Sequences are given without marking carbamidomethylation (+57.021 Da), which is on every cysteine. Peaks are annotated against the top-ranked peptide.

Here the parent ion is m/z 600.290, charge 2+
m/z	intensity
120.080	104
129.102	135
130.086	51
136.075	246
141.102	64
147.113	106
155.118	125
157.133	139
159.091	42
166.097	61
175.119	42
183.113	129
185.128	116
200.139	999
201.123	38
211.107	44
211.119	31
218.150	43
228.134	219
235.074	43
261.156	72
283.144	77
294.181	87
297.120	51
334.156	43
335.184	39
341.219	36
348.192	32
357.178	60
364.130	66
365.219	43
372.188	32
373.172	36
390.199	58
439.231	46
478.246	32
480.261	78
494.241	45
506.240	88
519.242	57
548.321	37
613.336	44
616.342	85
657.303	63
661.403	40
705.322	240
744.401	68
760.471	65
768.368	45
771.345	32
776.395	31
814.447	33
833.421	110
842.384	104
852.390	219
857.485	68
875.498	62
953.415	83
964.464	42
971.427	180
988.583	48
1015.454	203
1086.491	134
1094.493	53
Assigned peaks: y1 +K (147.11) | y3 +QD (390.20) | y4 +E (519.24) | y5 +W (705.32) | y6 +F (852.39) | y7 +Y (1015.45) | y8 +A (1086.49) | b2 +IA (185.13) | b3 +Y (348.19) | y1-H2O (129.10) | y1-NH3 (130.09) | y3-H2O (372.19) | y3-NH3 (373.17) | a2 (157.13) | Imm-F (120.08) | Imm-Y (136.08) | Imm-W (159.09)
Top hit: IAYFWEQDK (prob. 99%)
Calculated monoisotopic mass: 1198.5659 Da | Explained intensity: 33% | Source protein: Secretion system C-terminal sorting domain-containing protein (Fjoh_3296, A5FEQ3) | Taxon: Flavobacterium johnsoniae | Observed mass: 1198.565 Da | Residues whose order the peaks leave open: Q7-D8
Apparently also in the isolation window: M[+15.9949]SMGYFTFAK/2 at m/z 599.77, with y2 (218.15) | b2 (235.07) | y3 (365.22) | y5 (613.34) | y6 (776.40) | y7 (833.42) | y8 (964.46)

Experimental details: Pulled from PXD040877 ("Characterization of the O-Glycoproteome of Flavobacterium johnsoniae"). The sample was prepared from Flavobacterium johnsoniae UW101. Experimental condition: strain: UW101; extract: SDS-PAGE gel bands, trypsin digest. Proteins were cut into peptides with trypsin. Measured on Orbitrap Fusion Lumos.